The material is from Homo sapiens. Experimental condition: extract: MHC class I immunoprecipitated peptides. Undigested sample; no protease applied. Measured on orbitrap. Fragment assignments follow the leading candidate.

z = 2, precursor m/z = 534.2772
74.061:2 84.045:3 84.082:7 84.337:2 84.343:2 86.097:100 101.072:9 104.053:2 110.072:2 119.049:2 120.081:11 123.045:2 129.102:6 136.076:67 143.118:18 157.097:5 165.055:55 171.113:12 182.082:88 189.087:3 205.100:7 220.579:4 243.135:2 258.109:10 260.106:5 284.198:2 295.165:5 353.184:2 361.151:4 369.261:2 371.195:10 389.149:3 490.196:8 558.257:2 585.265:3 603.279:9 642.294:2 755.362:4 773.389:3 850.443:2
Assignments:
ion	m/z
y1 +Y	182.082
y2 +L	295.165
b3 +TMQ	361.151
b4 +E	490.196
b5 +L	603.279
b7 +IG	773.389
b5-H2O	585.265
b7-H2O	755.362
a1	74.061
a2	205.100
int. IG-CO	143.118
int. IG	171.113
int. EL	243.135
int. QE	258.109
int. MQ	260.106
int. LIG	284.198
int. QEL-H2O	353.184
int. QEL	371.195
int. MQE	389.149
E-H2O immonium	84.045
L/I immonium	86.097
Q immonium	101.072
M immonium	104.053
Y immonium	136.076
Proposed sequence: TMQELIGLY
Chance of being right: 0.99
PTMs: none; Molecular formula: C48H78N10O15S; Theoretical neutral mass: 1066.5369 Da; Mass error: +2.8 ppm; Share of listed intensity explained: 77%; Observed mass: 1066.540 Da; Order taken from the database: T1-Q3, I6-G7